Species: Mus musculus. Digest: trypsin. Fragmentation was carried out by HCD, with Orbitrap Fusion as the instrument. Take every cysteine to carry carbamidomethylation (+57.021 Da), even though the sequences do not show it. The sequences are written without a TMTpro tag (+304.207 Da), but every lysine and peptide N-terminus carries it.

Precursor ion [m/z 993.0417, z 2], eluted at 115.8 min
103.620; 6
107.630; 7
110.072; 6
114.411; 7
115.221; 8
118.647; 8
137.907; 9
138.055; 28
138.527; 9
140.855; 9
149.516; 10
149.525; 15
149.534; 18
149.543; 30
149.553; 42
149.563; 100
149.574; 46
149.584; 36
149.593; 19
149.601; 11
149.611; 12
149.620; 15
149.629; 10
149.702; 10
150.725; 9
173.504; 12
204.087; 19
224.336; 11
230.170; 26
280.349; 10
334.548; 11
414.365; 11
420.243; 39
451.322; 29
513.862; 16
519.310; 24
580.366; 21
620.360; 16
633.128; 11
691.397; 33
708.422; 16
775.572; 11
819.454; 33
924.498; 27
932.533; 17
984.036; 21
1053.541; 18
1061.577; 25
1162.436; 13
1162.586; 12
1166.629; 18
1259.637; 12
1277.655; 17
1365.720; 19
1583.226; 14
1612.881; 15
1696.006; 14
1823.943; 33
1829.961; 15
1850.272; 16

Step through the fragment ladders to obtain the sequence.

At charge 2+, a precursor m/z of 993.0417 gives a neutral mass of 1984.069 Da.

The y ladder begins at 19.018 (water plus a proton) and is read from the C-terminus:
y1 451.322: +432.304 = K(+304.21)
y2 580.366: +129.044 = E
y3 708.422: +128.056 = Q
y5 924.498: +216.076 = a mass that would fit D + T, or E + S
y6 1053.541: +129.043 = E
y7 1166.629: +113.088 = L/I
y9 1365.720: +199.091 = a mass that would fit A + Q
MH+ - last y ion: 619.36 = residues not identified by this step

We read the b series from the N-terminus, starting from a proton (1.007):
b1 420.243: +419.236 = D with the terminal +304.21
b2 519.310: +99.067 = V
b3 620.360: +101.050 = T
b4 691.397: +71.037 = A
b5 819.454: +128.057 = Q
b6 932.533: +113.079 = L/I
b7 1061.577: +129.044 = E
b9 1277.655: +216.078 = a mass that would fit D + T, or E + S
Whole peptide (MH+, less water) minus the last b ion: 689.41 = residues not identified by this step

These singly charged ions give only part of the sequence: DVTAQLE[216.078 Da]QEK. Each L may be isoleucine.

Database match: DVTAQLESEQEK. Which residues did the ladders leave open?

SE weighs 216.075, for the gap of 216.078.
Whole peptide: calculated 1984.061 Da, measured 1984.069.

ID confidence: high, 99%
Fragment assignments:
ion	m/z
b1	420.243
b5	819.454
b4	691.397
y1	451.322
y5	924.498
b7	1061.577
b2	519.310
p-H2O++	984.036
y2	580.366
y9	1365.720
y7	1166.629
y6	1053.541
b6	932.533
b9	1277.655
b3	620.360
y3	708.422
b9-H2O	1259.637